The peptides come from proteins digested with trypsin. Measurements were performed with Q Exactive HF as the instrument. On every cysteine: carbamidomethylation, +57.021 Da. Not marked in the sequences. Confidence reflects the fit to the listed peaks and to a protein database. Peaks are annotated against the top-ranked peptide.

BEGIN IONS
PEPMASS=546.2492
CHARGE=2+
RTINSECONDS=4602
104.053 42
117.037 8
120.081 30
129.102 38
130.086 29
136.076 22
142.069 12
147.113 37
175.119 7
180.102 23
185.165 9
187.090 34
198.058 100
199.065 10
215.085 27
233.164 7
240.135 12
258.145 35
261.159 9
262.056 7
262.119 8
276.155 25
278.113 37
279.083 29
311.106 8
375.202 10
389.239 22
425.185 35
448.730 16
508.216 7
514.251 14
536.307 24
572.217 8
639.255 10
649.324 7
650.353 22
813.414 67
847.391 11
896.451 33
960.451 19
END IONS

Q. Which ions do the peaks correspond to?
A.
y(1)	147.113
y(2)	276.155
y(3)	389.239
y(4)	536.307
y(5)	650.353
y(6)	813.414
y(7)	960.451
b(2)	279.083
y(1)-H2O	129.102
y(1)-NH3	130.086
y(2)-H2O	258.145
y(7)-CH4SO	896.451
b(2)-CH4SO	215.085
b(5)-CH4SO	639.255
prec-CH4SO(2+)	514.251
int. FL-CO	233.164
int. FL	261.159
int. NF	262.119
int. YN	278.113
int. M[+15.9949]Y	311.106
int. NFL	375.202
int. YNF	425.185
int. M[+15.9949]YNF	572.217
immonium M	104.053
immonium F	120.081
immonium Y	136.076

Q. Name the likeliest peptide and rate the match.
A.
* MM[+15.9949]YNFLEK - 95%

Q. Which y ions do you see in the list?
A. y1, y2, y3, y4, y5, y6 and y7.

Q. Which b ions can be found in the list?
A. b2.

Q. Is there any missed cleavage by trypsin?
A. No.